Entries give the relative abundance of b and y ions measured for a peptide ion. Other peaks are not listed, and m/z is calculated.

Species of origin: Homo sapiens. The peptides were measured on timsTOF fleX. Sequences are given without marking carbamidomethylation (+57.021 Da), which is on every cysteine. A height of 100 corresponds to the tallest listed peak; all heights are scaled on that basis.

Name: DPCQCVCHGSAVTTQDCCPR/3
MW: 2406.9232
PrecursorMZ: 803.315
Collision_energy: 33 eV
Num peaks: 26
272.172 59 y2
468.687 58 y7 2+
501.176 22 b4
529.186 25 b8 2+
568.745 69 y9 2+
592.233 54 y4
601.213 80 b10 2+
636.731 100 b11 2+
686.266 99 b12 2+
707.260 25 y5
736.789 75 b13 2+
760.275 35 b6
835.319 45 y6
851.343 54 b15 2+
920.306 35 b7
936.366 99 y7
954.384 63 y16 2+
988.871 49 b17 2+
1018.414 23 y17 2+
1037.414 51 y8
1068.887 68 b18 2+
1098.429 90 y18 2+
1114.386 31 b9
1136.482 41 y9
1207.519 93 y10
1351.573 8 y12

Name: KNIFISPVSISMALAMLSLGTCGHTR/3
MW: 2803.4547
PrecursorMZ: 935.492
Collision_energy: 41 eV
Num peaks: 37
276.167 58 y2
356.229 8 b3
394.677 59 y7 2+
413.226 23 y3
451.219 66 y8 2+
470.247 57 y4
494.735 51 y9 2+
503.298 42 b4
593.845 46 b11 2+
616.382 42 b5
630.278 7 y5
652.316 58 y12 2+
694.884 58 b13 2+
703.414 62 b6
708.858 71 y13 2+
731.325 54 y6
744.377 32 y14 2+
751.426 50 b14 2+
786.945 100 b15 2+
788.347 58 y7
852.465 47 b16 2+
853.413 89 y16 2+
899.535 36 b8
901.431 67 y8
909.007 99 b17 2+
952.523 43 b18 2+
988.463 79 y9
1051.531 46 y20 2+
1088.099 38 b21 2+
1095.047 66 y21 2+
1101.547 38 y10
1151.589 41 y22 2+
1225.124 45 y23 2+
1232.587 31 y11
1281.666 38 y24 2+
1303.625 35 y12
1317.724 33 b12

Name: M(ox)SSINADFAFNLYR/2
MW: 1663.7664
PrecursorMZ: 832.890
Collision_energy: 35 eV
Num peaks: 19
235.075 47 b2
322.107 38 b3
338.182 40 y2
435.191 47 b4
451.266 35 y3
549.234 43 b5
565.309 31 y4
620.271 47 b6
712.378 100 y5
783.415 40 y6
882.366 28 b8
930.483 17 y7
1045.510 20 y8
1100.472 22 b10
1116.547 29 y9
1230.590 36 y10
1343.674 26 y11
1430.706 30 y12
1490.662 24 b13

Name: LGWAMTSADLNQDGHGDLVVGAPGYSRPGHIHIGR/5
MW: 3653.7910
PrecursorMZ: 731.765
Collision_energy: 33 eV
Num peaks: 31
232.140 55 y2
241.645 50 y4 2+
345.224 14 y3
357.192 28 b3
428.229 34 b4
482.283 53 y4
559.270 35 b5
565.320 69 y10 2+
595.367 63 y5
646.852 34 y11 2+
660.317 52 b6
675.363 25 y12 2+
723.889 100 y13 2+
732.426 23 y6
747.349 5 b7
759.408 49 y14 2+
787.919 96 y15 2+
818.387 20 b8
837.453 26 y16 2+
885.381 34 b17 2+
886.501 24 y8
886.987 26 y17 2+
933.413 30 b9
941.923 65 b18 2+
943.529 28 y18 2+
991.457 36 b19 2+
1069.502 46 b21 2+
1105.021 45 b22 2+
1126.593 35 y22 2+
1160.541 25 b11
1184.107 44 y23 2+

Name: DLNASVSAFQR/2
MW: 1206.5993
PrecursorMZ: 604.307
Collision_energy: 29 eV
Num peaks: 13
303.178 41 y2
343.161 32 b3
414.198 39 b4
450.246 25 y3
501.230 16 b5
521.283 44 y4
600.299 81 b6
608.315 79 y5
707.383 59 y6
758.368 16 b8
794.416 90 y7
865.453 100 y8
979.496 49 y9